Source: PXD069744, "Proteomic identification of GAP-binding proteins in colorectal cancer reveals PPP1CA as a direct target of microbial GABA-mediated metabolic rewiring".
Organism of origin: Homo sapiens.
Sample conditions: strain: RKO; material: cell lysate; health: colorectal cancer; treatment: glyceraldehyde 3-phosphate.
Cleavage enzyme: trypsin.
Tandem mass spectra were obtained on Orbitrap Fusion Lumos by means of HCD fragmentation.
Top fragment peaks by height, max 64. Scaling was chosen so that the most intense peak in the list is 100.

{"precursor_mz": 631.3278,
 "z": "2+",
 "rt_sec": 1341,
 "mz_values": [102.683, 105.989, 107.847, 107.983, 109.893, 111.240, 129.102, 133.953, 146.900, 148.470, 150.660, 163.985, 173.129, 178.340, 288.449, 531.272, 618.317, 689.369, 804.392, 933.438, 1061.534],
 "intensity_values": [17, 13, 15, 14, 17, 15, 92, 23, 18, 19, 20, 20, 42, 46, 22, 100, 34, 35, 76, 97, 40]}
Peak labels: 531.272 [y10^2]; 933.438 [y9]; 804.392 [y8]; 173.129 [a2]; 1061.534 [y10]; 689.369 [y7]
Potential peptides: {"SIKEN(deam)ASAGVER": 0.90}
Mods: deamidation on N5
Molecular formula: C51H88N16O21
Calculated mass: 1260.6310 Da
Share of listed intensity explained: 50%
Bonds covered: 4 of 11
Species: Homo sapiens
Order taken from the database: S1-I2, A6-R12